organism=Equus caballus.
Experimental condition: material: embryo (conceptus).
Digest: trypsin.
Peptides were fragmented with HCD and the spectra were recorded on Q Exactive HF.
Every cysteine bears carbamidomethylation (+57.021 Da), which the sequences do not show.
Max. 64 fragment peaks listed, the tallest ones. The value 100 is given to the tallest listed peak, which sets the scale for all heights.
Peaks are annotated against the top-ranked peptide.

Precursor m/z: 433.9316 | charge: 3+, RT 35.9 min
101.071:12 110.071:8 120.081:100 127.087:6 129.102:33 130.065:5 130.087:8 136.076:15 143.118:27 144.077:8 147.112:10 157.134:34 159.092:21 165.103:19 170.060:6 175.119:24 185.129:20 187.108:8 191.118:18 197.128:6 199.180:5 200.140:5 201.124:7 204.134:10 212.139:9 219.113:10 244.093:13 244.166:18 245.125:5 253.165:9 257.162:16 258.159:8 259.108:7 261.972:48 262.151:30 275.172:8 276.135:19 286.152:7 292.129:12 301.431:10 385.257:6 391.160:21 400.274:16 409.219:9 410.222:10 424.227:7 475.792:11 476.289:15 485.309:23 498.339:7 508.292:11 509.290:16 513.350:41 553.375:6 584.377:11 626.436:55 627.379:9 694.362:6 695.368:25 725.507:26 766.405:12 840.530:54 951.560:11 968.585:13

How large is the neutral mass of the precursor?
The m/z less the proton mass (1.00728), all multiplied by 3, is 1298.773 Da.

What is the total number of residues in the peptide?
Residue count: 11.

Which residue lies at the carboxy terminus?
K, that is, lysine.

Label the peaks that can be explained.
{"y_1": 147.112, "y_2": 244.166, "y_4": 513.350, "y_5": 626.436, "y_6": 725.507, "y_7": 840.530, "y_8": 968.585, "b_2": 185.129, "y_1-H2O": 129.102, "y_1-NH3": 130.087, "y_8-NH3": 951.560, "y_8-H2O++": 475.792, "y_8-NH3++": 476.289, "a_2": 157.134, "internal-AF-CO": 191.118, "internal-AF": 219.113, "internal-QD": 244.093, "internal-FQ": 276.135, "internal-FQD": 391.160, "Q immonium": 101.071, "F immonium": 120.081}

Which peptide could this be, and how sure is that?
LAFQDVLLRPK
Assignment confidence: almost certain

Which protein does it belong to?
GMP reductase (GMPR2, A0A5F5PLT3), residues 10 to 20.

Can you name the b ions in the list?
b2.

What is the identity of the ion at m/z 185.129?
The m/z 185.129 peak is b_2, meaning the first 2 residues (LA), charge 1+.

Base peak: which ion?
What appears at m/z 120.081 is F immonium, namely the immonium ion of phenylalanine.